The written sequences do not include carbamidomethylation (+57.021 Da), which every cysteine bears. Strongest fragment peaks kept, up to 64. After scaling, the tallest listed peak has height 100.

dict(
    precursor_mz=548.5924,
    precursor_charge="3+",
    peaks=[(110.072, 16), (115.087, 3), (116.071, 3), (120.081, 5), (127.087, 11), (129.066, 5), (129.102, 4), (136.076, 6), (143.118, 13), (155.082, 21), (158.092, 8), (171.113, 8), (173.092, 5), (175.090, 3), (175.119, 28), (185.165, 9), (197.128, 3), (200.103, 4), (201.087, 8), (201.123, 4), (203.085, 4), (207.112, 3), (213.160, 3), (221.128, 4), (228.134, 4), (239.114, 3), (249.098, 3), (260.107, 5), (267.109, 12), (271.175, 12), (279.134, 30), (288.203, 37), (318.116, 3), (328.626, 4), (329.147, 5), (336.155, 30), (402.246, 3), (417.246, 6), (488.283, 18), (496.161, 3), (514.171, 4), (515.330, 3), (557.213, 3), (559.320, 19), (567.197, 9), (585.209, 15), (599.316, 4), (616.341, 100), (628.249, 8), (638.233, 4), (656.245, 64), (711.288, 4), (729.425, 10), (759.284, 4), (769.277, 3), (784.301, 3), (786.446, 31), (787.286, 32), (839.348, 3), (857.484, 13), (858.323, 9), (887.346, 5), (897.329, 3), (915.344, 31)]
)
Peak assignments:
- y1 +R, 175.119
- y2 +L, 288.203
- y3 +E, 417.246
- y4 +A, 488.283
- y5 +A, 559.320
- y6 +G, 616.341
- y7 +L, 729.425
- y8 +G, 786.446
- y9 +A, 857.484
- b2 +HE, 267.109
- b4 +CS, 514.171
- b5 +A, 585.209
- b6 +A, 656.245
- b6++, 328.626
- b7 +M, 787.286
- b8 +A, 858.323
- b9 +G, 915.344
- y1-NH3, 158.092
- y2-NH3, 271.175
- y6-NH3, 599.316
- b2-H2O, 249.098
- b4-H2O, 496.161
- b5-H2O, 567.197
- b6-H2O, 638.233
- b7-H2O, 769.277
- b9-H2O, 897.329
- a2, 239.114
- a5, 557.213
- a6, 628.249
- a9, 887.346
- int AG, 129.066
- int GL-CO, 143.118
- int GL, 171.113
- int AE-CO, 173.092
- int AM-CO, 175.090
- int GAA, 200.103
- int AE, 201.087
- int AM, 203.085
- int GLG, 228.134
- int MAG, 260.107
- int GAAE, 329.147
- immonium H, 110.072
Sequence: HECSAAMAGLGAAELR
Estimated probability: 99%
Modified residues: only the fixed ones | Chemical formula: C66H110N22O23S2 | Monoisotopic mass: 1642.7556 Da | Bonds covered: 13 of 15 | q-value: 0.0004 | Observed mass: 1642.755 Da

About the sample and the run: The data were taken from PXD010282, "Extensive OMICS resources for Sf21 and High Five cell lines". The study covers Spodoptera frugiperda and Trichoplusia ni. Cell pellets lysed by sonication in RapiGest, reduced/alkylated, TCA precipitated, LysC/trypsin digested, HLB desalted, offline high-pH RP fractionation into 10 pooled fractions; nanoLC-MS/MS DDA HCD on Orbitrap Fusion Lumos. Proteolytic enzyme: trypsin. Where isotope peaks gave a fragment's charge, it was converted to its singly charged m/z.